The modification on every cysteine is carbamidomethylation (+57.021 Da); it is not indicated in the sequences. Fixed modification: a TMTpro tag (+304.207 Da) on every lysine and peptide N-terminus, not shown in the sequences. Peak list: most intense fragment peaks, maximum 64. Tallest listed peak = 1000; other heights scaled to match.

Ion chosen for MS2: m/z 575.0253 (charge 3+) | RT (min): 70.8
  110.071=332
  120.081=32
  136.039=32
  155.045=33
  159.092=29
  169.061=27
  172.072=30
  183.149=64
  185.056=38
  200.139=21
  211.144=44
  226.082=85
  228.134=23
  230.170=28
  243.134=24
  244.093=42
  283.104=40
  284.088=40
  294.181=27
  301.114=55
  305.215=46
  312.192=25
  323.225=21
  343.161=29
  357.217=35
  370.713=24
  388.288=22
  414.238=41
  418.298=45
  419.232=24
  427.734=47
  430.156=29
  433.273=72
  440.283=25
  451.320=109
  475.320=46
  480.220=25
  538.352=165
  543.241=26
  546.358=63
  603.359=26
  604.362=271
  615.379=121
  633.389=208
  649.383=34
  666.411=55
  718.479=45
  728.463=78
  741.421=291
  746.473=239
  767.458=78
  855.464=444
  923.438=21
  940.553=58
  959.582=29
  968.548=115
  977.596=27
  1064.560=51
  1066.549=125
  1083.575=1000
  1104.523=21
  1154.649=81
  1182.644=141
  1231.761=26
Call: QLSLPLTQSK 99%
Modified residues: only the fixed ones
Molecular formula: C65[13C]14H137N15[15N]4O22
Error: +0.2 ppm
Explained intensity: 26%
Cleavages seen: 8 of 9
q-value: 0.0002
Source protein: Myotubularin-related protein 12 (Mtmr12, Q5FVM6)
Protein positions: 563-572
Taxon: Rattus norvegicus
Precursor neutral mass: 1722.054 Da
Stretches of unproven order: P5-L6
Assigned peaks: internal PLT-H2O at 294.18, tag ion at 305.22, internal PLT at 312.19, b1 at 433.27, y1 at 451.32, y2 at 538.35, b2 at 546.36, b3-H2O at 615.38, b3 at 633.39, y3-NH3 at 649.38, y3 at 666.41, a4 at 718.48, b4-H2O at 728.46, b4 at 746.47, y4 at 767.46, y6-H2O at 959.58, y6 at 977.60

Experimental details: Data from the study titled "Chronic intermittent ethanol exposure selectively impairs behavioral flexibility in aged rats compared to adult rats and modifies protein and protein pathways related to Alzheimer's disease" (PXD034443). The biological source of the sample is Rattus norvegicus. Conditions of this sample: material: hippocampus; time: young adult (8 weeks old at start); tmt mix: ethanol gavage and water gavage rats; fraction: 17. Digest: trypsin. The instrument was Q Exactive HF.